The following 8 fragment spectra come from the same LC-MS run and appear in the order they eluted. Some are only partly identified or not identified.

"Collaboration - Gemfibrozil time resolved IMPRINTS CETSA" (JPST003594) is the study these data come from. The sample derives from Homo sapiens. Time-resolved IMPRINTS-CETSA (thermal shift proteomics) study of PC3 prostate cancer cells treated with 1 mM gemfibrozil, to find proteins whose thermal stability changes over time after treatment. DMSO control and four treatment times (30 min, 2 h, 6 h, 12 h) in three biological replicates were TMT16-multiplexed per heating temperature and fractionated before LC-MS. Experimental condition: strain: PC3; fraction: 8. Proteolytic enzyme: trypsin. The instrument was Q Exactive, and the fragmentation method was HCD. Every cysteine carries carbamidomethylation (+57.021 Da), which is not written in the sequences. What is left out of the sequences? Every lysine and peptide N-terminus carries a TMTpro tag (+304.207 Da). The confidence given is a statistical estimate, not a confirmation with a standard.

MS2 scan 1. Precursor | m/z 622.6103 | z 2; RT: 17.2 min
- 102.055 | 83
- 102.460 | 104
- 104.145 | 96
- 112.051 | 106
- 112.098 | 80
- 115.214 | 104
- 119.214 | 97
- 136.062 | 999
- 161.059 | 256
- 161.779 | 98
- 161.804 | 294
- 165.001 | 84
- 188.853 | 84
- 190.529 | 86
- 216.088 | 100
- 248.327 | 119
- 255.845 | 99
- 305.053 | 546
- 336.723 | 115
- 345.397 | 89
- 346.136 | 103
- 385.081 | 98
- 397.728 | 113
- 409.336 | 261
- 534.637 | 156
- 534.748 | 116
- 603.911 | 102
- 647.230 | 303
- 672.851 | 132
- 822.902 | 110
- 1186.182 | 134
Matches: unknown

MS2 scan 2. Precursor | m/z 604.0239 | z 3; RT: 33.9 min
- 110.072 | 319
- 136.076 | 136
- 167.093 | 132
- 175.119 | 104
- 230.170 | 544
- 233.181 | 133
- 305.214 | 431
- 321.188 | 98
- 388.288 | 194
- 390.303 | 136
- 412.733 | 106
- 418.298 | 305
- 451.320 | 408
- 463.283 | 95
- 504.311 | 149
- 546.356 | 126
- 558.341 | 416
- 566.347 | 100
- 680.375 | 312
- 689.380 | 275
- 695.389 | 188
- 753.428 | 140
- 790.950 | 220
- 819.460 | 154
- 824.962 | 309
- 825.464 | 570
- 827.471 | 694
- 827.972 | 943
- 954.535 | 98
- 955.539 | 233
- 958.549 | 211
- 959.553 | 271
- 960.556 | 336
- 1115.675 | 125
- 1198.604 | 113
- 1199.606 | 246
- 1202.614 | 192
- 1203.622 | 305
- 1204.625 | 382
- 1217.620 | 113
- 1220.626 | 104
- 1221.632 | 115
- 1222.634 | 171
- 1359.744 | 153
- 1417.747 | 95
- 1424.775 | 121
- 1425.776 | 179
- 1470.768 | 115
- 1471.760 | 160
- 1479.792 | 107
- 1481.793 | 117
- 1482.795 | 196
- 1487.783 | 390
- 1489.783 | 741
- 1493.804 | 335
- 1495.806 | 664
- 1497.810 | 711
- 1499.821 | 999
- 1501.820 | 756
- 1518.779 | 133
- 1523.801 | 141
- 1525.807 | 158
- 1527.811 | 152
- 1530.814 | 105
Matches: no reliable match

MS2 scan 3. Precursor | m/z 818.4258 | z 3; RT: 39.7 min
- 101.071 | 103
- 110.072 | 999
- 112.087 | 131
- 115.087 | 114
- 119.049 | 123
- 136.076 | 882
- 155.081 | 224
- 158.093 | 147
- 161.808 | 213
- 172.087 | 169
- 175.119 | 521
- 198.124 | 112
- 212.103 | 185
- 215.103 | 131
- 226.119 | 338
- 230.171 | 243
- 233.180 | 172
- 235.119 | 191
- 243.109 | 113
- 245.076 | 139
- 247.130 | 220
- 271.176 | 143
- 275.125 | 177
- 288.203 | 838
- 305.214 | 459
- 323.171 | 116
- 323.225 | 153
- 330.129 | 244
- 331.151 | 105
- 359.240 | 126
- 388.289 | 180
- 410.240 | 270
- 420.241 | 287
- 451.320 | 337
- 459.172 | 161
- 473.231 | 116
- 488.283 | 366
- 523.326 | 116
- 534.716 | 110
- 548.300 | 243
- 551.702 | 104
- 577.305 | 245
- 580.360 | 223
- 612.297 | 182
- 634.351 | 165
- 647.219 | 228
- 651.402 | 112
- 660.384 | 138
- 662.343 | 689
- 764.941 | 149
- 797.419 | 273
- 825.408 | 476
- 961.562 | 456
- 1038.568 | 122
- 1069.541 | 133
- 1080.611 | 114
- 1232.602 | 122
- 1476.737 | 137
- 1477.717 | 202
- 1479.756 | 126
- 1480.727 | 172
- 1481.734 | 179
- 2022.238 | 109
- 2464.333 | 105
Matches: no peptide assigned

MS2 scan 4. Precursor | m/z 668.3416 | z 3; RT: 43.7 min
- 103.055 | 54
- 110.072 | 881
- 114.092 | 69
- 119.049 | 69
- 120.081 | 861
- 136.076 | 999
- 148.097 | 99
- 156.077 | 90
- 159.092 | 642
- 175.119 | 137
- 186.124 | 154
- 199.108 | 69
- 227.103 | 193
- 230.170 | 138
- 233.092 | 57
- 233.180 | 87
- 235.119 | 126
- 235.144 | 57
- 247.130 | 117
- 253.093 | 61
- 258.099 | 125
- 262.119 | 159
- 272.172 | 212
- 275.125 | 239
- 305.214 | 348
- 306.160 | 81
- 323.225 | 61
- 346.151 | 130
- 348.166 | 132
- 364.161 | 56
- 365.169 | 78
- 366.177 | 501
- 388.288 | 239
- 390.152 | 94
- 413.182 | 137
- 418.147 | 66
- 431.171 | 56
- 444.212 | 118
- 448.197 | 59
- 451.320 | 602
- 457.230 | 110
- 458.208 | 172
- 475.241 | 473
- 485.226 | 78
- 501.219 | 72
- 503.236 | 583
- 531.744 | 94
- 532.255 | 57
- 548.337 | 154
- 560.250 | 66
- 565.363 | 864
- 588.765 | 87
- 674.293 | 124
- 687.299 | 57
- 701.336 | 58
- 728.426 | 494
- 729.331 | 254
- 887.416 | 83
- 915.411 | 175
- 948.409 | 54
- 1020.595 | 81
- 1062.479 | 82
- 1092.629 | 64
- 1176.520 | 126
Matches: unidentified

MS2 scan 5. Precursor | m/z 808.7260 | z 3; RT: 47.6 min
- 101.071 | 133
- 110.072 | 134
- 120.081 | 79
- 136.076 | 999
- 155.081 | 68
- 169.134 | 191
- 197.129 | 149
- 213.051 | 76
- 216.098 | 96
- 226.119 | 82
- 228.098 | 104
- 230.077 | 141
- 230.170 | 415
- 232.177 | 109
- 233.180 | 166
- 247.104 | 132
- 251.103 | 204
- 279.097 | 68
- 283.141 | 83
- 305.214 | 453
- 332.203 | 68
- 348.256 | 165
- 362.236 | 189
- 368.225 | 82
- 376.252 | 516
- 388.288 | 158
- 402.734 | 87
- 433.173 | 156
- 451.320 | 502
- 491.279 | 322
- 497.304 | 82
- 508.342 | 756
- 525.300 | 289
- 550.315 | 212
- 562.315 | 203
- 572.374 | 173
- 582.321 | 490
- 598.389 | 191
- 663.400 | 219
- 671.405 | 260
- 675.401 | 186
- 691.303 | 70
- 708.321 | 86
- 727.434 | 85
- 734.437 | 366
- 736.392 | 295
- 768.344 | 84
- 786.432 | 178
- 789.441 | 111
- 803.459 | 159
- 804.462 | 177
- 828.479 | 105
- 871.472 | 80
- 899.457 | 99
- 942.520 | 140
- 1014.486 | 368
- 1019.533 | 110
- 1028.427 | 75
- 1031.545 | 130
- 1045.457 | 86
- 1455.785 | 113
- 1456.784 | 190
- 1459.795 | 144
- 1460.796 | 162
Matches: unknown

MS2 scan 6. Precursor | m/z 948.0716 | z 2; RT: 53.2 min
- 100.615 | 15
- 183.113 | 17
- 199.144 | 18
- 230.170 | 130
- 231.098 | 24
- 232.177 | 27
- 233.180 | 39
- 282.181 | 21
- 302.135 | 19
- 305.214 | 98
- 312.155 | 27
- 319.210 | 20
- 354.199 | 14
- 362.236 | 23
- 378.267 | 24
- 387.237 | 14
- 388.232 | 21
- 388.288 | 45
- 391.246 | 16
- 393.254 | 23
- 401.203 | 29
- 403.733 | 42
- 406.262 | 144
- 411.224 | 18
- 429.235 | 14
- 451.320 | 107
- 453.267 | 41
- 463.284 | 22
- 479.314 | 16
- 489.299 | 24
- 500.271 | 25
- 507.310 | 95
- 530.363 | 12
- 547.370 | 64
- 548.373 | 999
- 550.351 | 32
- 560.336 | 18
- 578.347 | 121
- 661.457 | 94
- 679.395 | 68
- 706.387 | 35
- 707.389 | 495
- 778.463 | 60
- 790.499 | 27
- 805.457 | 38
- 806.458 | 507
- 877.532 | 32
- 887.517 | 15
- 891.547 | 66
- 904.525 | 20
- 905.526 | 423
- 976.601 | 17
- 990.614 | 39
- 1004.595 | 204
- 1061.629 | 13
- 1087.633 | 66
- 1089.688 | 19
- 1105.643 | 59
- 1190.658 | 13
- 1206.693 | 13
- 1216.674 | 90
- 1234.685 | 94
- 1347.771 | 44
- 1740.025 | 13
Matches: unassigned

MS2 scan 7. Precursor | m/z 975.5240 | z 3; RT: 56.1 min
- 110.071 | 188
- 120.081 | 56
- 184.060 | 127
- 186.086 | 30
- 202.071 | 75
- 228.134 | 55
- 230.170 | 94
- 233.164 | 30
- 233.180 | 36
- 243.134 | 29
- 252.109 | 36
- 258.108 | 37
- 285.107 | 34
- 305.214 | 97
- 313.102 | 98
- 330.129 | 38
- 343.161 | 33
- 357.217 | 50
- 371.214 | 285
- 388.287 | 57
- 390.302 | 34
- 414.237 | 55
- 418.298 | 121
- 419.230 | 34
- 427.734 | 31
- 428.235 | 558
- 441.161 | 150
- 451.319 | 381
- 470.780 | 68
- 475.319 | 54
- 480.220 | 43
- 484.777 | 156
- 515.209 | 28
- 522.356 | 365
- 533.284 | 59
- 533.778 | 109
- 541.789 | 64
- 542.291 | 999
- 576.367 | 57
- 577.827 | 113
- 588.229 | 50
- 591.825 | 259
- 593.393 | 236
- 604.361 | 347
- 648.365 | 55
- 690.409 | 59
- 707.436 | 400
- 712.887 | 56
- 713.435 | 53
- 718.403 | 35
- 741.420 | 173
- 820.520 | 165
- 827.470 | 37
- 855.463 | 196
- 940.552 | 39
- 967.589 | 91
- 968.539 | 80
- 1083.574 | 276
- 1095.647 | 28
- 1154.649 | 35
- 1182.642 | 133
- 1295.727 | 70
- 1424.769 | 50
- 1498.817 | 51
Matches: not identified

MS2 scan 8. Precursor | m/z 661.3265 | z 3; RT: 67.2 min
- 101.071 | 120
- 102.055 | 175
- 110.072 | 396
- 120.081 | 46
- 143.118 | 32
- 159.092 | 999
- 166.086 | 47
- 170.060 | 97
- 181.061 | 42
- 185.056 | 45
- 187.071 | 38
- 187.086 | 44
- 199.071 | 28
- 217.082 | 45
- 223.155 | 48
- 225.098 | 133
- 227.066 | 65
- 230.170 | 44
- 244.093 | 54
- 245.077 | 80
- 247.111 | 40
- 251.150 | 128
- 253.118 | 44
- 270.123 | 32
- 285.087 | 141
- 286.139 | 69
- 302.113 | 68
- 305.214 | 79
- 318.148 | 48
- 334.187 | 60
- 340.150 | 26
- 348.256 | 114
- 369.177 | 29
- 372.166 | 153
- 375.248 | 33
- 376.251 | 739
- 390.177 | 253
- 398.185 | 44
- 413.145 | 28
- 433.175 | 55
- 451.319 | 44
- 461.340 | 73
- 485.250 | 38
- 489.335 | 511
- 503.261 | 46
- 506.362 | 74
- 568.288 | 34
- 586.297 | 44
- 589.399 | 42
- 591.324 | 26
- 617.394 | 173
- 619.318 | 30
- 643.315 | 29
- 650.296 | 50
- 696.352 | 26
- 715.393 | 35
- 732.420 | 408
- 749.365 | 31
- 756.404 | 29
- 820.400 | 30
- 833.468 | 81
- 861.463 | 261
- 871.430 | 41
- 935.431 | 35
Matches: unassigned